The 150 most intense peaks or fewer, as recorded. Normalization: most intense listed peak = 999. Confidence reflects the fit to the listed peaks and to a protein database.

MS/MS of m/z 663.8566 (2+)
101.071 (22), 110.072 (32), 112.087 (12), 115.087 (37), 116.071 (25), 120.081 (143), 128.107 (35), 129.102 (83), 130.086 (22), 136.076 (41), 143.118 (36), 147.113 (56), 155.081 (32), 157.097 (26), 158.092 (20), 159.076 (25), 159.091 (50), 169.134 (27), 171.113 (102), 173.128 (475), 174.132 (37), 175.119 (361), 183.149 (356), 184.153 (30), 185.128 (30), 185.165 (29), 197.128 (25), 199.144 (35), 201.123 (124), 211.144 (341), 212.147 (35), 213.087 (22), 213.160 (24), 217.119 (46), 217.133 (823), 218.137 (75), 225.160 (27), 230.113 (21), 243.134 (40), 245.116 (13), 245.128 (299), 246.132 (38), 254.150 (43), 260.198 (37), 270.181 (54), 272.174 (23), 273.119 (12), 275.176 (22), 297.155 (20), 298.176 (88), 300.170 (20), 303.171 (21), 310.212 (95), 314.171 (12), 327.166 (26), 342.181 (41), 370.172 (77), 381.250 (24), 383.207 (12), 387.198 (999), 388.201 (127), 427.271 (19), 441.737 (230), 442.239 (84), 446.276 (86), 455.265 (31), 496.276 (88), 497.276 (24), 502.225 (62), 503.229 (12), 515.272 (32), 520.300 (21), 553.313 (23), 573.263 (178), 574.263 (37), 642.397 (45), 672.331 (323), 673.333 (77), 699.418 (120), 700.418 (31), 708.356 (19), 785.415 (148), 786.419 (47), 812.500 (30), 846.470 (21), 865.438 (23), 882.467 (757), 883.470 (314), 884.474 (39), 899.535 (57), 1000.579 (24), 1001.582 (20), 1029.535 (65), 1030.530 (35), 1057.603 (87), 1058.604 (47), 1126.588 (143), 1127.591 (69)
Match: SLPFPLVADPDR (prob. 0.99)
Modifications: none
Elemental formula: C61H95N15O18
Theoretical neutral mass: 1325.6980 Da
Intensity explained: 83%
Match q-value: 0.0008
From protein: thioredoxin-dependent peroxiredoxin (Synpcc7942_2180, Q31L59)
Taxon: Synechococcus elongatus
Measured neutral mass: 1325.699 Da
Cleavage: one end was not made by the enzyme
Order not shown by the fragments: S1-L2, P10-D11
Peak identities: y1 at 175.119; y3 at 387.198; y4 at 502.225; y5 at 573.263; y6 at 672.331; y7 at 785.415; y8 at 882.467; y8²⁺ at 441.737; y9 at 1029.535; y9²⁺ at 515.272; y10 at 1126.588; b2 at 201.123; b3 at 298.176; y1-NH3 at 158.092; y2-NH3 at 273.119; y3-NH3 at 370.172; y8-NH3 at 865.438; a2 at 173.128; a3 at 270.181; internal-VA-CO at 143.118; internal-VA at 171.113; internal-LP-CO at 183.149; internal-LV-CO at 185.165; internal-LP at 211.144; internal-DP at 213.087; internal-LV at 213.160; internal-PF-CO at 217.133; internal-PF at 245.128; internal-PLV at 310.212; internal-PFP at 342.181; internal-PLVA at 381.250; internal-LPFP at 455.265; internal-PLVAD at 496.276; imm R-NH3 at 112.087; imm F at 120.081; a2 13C at 174.132; internal-LP-CO 13C at 184.153; internal-LP 13C at 212.147; internal-PF-CO 13C at 218.137; internal-PF 13C at 246.132; y3 13C at 388.201; y8²⁺ 13C at 442.239; internal-PLVAD 13C at 497.276; y4 13C at 503.229; y5 13C at 574.263; y6 13C at 673.333; y7 13C at 786.419; y8 13C at 883.470; y8 13C2 at 884.474; y9 13C at 1030.530; y10 13C at 1127.591

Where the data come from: The sample comes from Synechococcus elongatus PCC 7942 = FACHB-805. Sample conditions: strain: PCC 7942; material: isolated thylakoid membranes; genotype: wild type; medium: BG11; treatment: growth light (40 µmol photons m-2 s-1); time: 14 days. Protein cleavage by trypsin. Tandem mass spectra were obtained on Q Exactive.